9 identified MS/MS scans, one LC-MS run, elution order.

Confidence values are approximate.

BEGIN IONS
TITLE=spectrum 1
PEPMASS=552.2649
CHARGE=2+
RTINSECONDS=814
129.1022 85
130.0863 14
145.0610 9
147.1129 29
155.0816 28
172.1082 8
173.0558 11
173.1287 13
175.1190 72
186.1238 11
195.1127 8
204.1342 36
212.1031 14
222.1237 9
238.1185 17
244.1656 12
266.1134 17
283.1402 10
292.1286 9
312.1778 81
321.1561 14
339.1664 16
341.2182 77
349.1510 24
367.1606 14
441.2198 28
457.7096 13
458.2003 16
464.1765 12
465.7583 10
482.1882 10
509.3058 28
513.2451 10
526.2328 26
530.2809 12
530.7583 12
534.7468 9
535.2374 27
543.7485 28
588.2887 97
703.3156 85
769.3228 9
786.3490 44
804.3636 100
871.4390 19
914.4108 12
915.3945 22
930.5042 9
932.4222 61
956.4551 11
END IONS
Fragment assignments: {"175.1190": "y(1)", "312.1778": "y(2)", "441.2198": "y(3)", "588.2887": "y(4)", "703.3156": "y(5)", "804.3636": "y(6)", "932.4222": "y(7)", "172.1082": "b(1)", "786.3490": "y(6)-H2O", "914.4108": "y(7)-H2O", "915.3945": "y(7)-NH3", "457.7096": "y(7)-H2O++", "458.2003": "y(7)-NH3++", "283.1402": "b(2)-NH3", "543.7485": "parent-NH3++"}
ID: (+43.01)-KQTDFEHR (99%)

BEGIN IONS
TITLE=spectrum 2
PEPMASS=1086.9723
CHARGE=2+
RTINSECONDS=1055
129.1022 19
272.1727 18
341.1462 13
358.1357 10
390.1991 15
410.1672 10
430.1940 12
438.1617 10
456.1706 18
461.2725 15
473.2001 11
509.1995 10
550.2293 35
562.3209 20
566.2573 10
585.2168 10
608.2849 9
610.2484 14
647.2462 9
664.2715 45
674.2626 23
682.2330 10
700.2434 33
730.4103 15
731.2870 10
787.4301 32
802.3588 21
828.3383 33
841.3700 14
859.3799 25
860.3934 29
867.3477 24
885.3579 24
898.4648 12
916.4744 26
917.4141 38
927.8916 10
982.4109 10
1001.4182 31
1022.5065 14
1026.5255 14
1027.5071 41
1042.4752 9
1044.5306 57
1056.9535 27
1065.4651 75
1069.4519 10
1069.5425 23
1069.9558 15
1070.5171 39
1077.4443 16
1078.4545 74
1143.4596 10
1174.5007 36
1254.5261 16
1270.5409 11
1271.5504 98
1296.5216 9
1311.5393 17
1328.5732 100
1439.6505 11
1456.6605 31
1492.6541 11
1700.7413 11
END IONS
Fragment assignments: {"390.1991": "y(3)", "550.2293": "y(4)", "664.2715": "y(5)", "860.3934": "y(7)", "917.4141": "y(8)", "1077.4443": "y(9)", "1174.5007": "y(10)", "1271.5504": "y(11)", "1328.5732": "y(12)", "1456.6605": "y(13)", "1700.7413": "y(15)", "1001.4182": "y(18)++", "473.2001": "b(4)", "129.1022": "y(1)-H2O", "647.2462": "y(5)-NH3", "1254.5261": "y(11)-NH3", "1311.5393": "y(12)-NH3", "1439.6505": "y(13)-NH3", "341.1462": "b(3)-NH3", "456.1706": "b(4)-NH3", "585.2168": "b(5)-NH3", "700.2434": "b(6)-NH3", "828.3383": "b(7)-NH3", "885.3579": "b(8)-NH3", "982.4109": "b(9)-NH3", "1296.5216": "b(12)-NH3", "1078.4545": "parent-NH3++", "430.1940": "internal-EDKG", "608.2849": "internal-PPC(+57.02)GPV"}
ID: (+43.01)-KGEDEDKGPPC(+57.02)GPVNC(+57.02)NEK (99%)

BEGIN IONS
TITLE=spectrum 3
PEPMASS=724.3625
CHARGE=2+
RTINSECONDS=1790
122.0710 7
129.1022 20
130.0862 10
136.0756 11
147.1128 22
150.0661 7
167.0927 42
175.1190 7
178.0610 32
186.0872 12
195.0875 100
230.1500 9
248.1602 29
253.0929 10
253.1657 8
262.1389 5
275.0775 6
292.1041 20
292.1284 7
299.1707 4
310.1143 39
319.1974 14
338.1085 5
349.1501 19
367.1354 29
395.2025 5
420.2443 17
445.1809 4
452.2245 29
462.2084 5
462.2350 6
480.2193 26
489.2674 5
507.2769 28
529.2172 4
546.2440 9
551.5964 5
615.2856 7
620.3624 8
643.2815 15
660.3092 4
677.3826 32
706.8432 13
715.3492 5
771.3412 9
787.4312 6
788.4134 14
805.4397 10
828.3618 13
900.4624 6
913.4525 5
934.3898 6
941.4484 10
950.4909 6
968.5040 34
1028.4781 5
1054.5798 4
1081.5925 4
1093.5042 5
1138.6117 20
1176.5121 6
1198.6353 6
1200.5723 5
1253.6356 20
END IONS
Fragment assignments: {"147.1128": "y(1)", "248.1602": "y(2)", "319.1974": "y(3)", "420.2443": "y(4)", "507.2769": "y(5)", "620.3624": "y(6)", "677.3826": "y(7)", "805.4397": "y(8)", "968.5040": "y(9)", "1081.5925": "y(10)", "1138.6117": "y(11)", "1253.6356": "y(12)", "195.0875": "b(2)", "310.1143": "b(3)", "367.1354": "b(4)", "480.2193": "b(5)", "643.2815": "b(6)", "771.3412": "b(7)", "828.3618": "b(8)", "941.4484": "b(9)", "1028.4781": "b(10)", "1200.5723": "b(12)", "129.1022": "y(1)-H2O", "130.0862": "y(1)-NH3", "230.1500": "y(2)-H2O", "489.2674": "y(5)-H2O", "787.4312": "y(8)-H2O", "788.4134": "y(8)-NH3", "950.4909": "y(9)-H2O", "292.1041": "b(3)-H2O", "462.2084": "b(5)-H2O", "167.0927": "a(2)", "452.2245": "a(5)", "615.2856": "a(6)", "913.4525": "a(9)", "186.0872": "internal-QG", "253.0929": "internal-HD", "292.1284": "internal-YQ", "299.1707": "internal-QGL", "349.1501": "internal-YQG", "462.2350": "internal-GLYQ", "136.0756": "immonium Y"}
ID: GHDGLYQGLSTATK (99%)

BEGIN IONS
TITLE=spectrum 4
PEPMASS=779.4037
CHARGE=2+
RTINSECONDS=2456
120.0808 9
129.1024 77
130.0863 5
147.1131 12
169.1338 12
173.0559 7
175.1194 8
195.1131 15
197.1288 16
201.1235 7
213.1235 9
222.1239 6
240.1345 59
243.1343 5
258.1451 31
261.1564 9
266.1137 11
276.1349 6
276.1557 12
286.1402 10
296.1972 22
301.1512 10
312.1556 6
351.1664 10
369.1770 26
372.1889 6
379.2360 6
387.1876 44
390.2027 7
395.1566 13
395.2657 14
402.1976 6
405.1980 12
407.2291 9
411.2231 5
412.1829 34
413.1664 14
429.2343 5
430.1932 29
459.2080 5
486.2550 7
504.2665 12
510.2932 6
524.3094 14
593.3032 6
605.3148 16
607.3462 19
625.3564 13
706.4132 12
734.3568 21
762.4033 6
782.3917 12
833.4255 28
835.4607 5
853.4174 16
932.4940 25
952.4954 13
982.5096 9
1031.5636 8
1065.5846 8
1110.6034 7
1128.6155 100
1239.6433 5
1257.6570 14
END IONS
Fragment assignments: {"147.1131": "y(1)", "276.1557": "y(2)", "405.1980": "y(3)", "504.2665": "y(4)", "605.3148": "y(5)", "734.3568": "y(6)", "833.4255": "y(7)", "932.4940": "y(8)", "1031.5636": "y(9)", "1128.6155": "y(10)", "1257.6570": "y(11)", "173.0559": "b(1)", "301.1512": "b(2)", "430.1932": "b(3)", "129.1024": "y(1)-H2O", "130.0863": "y(1)-NH3", "258.1451": "y(2)-H2O", "387.1876": "y(3)-H2O", "486.2550": "y(4)-H2O", "1110.6034": "y(10)-H2O", "1239.6433": "y(11)-H2O", "412.1829": "b(3)-H2O", "413.1664": "b(3)-NH3", "402.1976": "a(3)", "169.1338": "internal-PV-CO", "197.1288": "internal-PV", "201.1235": "internal-TV", "296.1972": "internal-PVV", "395.2657": "internal-PVVV", "429.2343": "internal-VVET", "459.2080": "internal-ETVE", "524.3094": "internal-PVVVE", "625.3564": "internal-PVVVET"}
ID: (+43.01)-EKEPVVVETVEEK (99%)

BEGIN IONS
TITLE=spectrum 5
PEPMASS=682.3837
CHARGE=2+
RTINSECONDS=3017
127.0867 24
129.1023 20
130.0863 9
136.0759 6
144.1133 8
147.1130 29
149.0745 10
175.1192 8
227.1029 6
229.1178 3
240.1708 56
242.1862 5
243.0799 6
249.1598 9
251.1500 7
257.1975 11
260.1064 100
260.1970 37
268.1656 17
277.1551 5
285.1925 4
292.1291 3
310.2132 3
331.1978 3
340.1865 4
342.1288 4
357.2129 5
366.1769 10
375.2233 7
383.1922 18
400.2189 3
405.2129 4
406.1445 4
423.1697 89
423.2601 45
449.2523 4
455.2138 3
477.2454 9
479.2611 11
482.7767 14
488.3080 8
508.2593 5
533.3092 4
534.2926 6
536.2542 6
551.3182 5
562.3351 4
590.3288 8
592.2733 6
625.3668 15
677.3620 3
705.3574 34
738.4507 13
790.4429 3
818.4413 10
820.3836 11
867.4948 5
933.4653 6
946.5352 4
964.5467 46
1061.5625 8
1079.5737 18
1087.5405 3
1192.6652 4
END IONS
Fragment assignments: {"147.1130": "y(1)", "260.1970": "y(2)", "375.2233": "y(3)", "488.3080": "y(4)", "625.3668": "y(5)", "738.4507": "y(6)", "867.4948": "y(7)", "964.5467": "y(8)", "482.7767": "y(8)++", "1079.5737": "y(9)", "1192.6652": "y(10)", "285.1925": "b(2)", "400.2189": "b(3)", "129.1023": "y(1)-H2O", "130.0863": "y(1)-NH3", "242.1862": "y(2)-H2O", "357.2129": "y(3)-H2O", "946.5352": "y(8)-H2O", "1061.5625": "y(9)-H2O", "268.1656": "b(2)-NH3", "383.1922": "b(3)-NH3", "479.2611": "b(4)-H2O", "1087.5405": "b(9)-NH3", "144.1133": "a(1)", "257.1975": "a(2)", "340.1865": "internal-PEL", "342.1288": "internal-DPE", "366.1769": "internal-HLD", "455.2138": "internal-LDPE", "477.2454": "internal-PELH", "590.3288": "internal-PELHL", "705.3574": "internal-PELHLD"}
ID: (+43.01)-KLDPELHLDIK (98%)

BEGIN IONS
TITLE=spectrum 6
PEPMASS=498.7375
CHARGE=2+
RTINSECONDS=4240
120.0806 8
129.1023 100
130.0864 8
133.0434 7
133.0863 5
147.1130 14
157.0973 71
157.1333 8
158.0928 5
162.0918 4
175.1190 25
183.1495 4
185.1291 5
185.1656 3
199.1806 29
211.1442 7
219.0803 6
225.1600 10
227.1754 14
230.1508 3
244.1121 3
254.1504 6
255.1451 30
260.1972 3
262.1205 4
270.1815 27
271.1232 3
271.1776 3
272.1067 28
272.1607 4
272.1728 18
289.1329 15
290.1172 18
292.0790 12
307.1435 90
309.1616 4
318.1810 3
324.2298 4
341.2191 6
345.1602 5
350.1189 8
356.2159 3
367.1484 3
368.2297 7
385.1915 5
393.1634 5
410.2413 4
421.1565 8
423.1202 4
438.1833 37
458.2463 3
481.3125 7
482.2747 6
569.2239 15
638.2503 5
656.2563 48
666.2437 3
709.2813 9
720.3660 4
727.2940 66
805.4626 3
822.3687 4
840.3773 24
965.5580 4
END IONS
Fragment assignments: {"147.1130": "y(1)", "307.1435": "y(2)", "438.1833": "y(3)", "569.2239": "y(4)", "656.2563": "y(5)", "727.2940": "y(6)", "840.3773": "y(7)", "157.0973": "b(1)", "270.1815": "b(2)", "341.2191": "b(3)", "130.0864": "y(1)-NH3", "289.1329": "y(2)-H2O", "290.1172": "y(2)-NH3", "421.1565": "y(3)-NH3", "638.2503": "y(5)-H2O", "709.2813": "y(6)-H2O", "822.3687": "y(7)-H2O", "410.2413": "b(4)-H2O", "129.1023": "a(1)", "157.1333": "internal-LA-CO", "185.1291": "internal-LA", "219.0803": "internal-SM", "254.1504": "internal-LAS-H2O", "272.1607": "internal-LAS", "292.0790": "internal-MC(+57.02)", "350.1189": "internal-SMM", "423.1202": "internal-MMC(+57.02)", "133.0434": "immonium C(cam)"}
ID: (+43.01)-LLASMMC(+57.02)K (99%)

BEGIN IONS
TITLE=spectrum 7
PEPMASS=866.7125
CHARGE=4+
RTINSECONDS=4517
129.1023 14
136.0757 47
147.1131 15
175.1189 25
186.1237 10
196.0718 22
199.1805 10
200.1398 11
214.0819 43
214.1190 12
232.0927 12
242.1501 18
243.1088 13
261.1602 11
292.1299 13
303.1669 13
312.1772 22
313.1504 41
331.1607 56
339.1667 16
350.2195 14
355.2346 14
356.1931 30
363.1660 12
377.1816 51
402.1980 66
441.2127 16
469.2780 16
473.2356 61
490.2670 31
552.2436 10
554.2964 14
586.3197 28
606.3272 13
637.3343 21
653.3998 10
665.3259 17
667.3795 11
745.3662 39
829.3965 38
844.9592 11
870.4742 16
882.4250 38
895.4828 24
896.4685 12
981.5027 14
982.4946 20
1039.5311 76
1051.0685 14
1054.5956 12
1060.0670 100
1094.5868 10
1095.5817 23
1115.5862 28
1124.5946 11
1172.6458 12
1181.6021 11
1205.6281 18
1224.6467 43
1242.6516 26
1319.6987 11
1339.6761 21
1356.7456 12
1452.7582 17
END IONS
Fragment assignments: {"175.1189": "y(1)", "312.1772": "y(2)", "829.3965": "y(6)", "1039.5311": "y(8)", "1224.6467": "y(10)", "1339.6761": "y(11)", "1452.7582": "y(12)", "1060.0670": "y(19)++", "1205.6281": "y(21)++", "232.0927": "b(2)", "331.1607": "b(3)", "402.1980": "b(4)", "473.2356": "b(5)", "586.3197": "b(6)", "1054.5956": "b(10)", "895.4828": "y(15)-NH3++", "1051.0685": "y(19)-H2O++", "1115.5862": "y(20)-NH3++", "214.0819": "b(2)-H2O", "313.1504": "b(3)-H2O", "303.1669": "a(3)", "186.1237": "internal-GK", "242.1501": "internal-LQ", "243.1088": "internal-QN", "292.1299": "internal-YQ", "355.2346": "internal-LLQ", "356.1931": "internal-LQN", "469.2780": "internal-LLQN", "554.2964": "internal-PTGGQL", "136.0757": "immonium Y"}
ID: (+43.01)-STVAALLQNLYQPTGGQLLLDGKPLPQYEHR (99%)

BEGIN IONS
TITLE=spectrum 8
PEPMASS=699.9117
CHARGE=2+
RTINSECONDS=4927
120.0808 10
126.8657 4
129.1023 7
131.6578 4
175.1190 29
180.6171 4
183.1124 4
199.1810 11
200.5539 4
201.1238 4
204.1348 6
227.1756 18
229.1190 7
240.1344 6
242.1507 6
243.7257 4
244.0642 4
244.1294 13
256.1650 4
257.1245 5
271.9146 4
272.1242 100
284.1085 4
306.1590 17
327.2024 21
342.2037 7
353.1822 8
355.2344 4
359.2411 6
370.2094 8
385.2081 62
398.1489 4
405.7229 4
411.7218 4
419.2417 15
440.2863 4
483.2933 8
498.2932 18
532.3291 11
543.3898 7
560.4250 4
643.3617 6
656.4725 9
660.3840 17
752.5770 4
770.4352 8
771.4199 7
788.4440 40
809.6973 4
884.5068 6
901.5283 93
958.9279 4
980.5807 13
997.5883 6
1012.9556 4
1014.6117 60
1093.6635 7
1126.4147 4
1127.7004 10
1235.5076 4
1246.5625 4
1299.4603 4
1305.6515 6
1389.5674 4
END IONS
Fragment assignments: {"175.1190": "y(1)", "306.1590": "y(2)", "419.2417": "y(3)", "532.3291": "y(4)", "660.3840": "y(5)", "788.4440": "y(6)", "901.5283": "y(7)", "1014.6117": "y(8)", "1127.7004": "y(9)", "272.1242": "b(2)", "385.2081": "b(3)", "498.2932": "b(4)", "980.5807": "b(8)", "1093.6635": "b(9)", "643.3617": "y(5)-NH3", "771.4199": "y(6)-NH3", "884.5068": "y(7)-NH3", "997.5883": "y(8)-NH3", "244.1294": "a(2)", "199.1810": "internal-LL-CO", "227.1756": "internal-LL", "242.1507": "internal-LQ", "257.1245": "internal-QQ", "355.2344": "internal-ILQ", "370.2094": "internal-LQQ", "483.2933": "internal-ILQQ"}
ID: (+43.01)-DLLILQQLLMR (99%)

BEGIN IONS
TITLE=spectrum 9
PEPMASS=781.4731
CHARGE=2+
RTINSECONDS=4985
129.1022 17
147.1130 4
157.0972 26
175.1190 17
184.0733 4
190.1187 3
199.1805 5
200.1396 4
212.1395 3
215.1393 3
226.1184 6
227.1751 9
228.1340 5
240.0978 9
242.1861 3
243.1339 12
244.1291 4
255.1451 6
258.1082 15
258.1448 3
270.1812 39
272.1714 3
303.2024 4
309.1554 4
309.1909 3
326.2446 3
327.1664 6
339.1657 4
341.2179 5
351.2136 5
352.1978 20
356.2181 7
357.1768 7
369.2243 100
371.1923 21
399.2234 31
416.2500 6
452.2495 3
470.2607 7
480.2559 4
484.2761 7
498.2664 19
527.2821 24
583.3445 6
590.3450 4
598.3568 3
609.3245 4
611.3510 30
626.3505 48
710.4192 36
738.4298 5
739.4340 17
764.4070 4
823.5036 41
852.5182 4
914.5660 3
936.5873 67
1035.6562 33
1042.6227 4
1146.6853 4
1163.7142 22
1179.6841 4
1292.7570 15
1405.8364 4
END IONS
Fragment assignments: {"175.1190": "y(1)", "272.1714": "y(2)", "369.2243": "y(3)", "498.2664": "y(4)", "611.3510": "y(5)", "710.4192": "y(6)", "823.5036": "y(7)", "936.5873": "y(8)", "1035.6562": "y(9)", "1163.7142": "y(10)", "1292.7570": "y(11)", "1405.8364": "y(12)", "157.0972": "b(1)", "270.1812": "b(2)", "399.2234": "b(3)", "527.2821": "b(4)", "626.3505": "b(5)", "739.4340": "b(6)", "852.5182": "b(7)", "255.1451": "y(2)-NH3", "351.2136": "y(3)-H2O", "352.1978": "y(3)-NH3", "480.2559": "y(4)-H2O", "1146.6853": "y(10)-NH3", "609.3245": "b(5)-NH3", "129.1022": "a(1)", "242.1861": "a(2)", "598.3568": "a(5)", "199.1805": "internal-LL-CO", "200.1396": "internal-QV-CO", "215.1393": "internal-LE-CO", "227.1751": "internal-LL", "228.1340": "internal-QV", "240.0978": "internal-EQ-H2O", "243.1339": "internal-LE", "258.1082": "internal-EQ", "326.2446": "internal-VLL", "339.1657": "internal-EQV-H2O", "341.2179": "internal-QVL", "357.1768": "internal-EQV", "371.1923": "internal-LEQ", "470.2607": "internal-LEQV"}
ID: (+43.01)-LLEQVLLVLEPPR (99%)

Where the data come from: Species sampled: Homo sapiens. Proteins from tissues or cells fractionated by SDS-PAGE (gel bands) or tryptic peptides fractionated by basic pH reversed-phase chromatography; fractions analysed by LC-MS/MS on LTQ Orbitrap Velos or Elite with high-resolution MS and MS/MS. Experimental condition: clinical group: histologically normal; time: adult; material: CD4+ T cells; extract: basic reversed-phase peptide fractionation; method: basic reversed-phase fractionation, LTQ Orbitrap Elite; fraction: 03. Proteins were proteolysed with trypsin. Method used for fragmentation: HCD.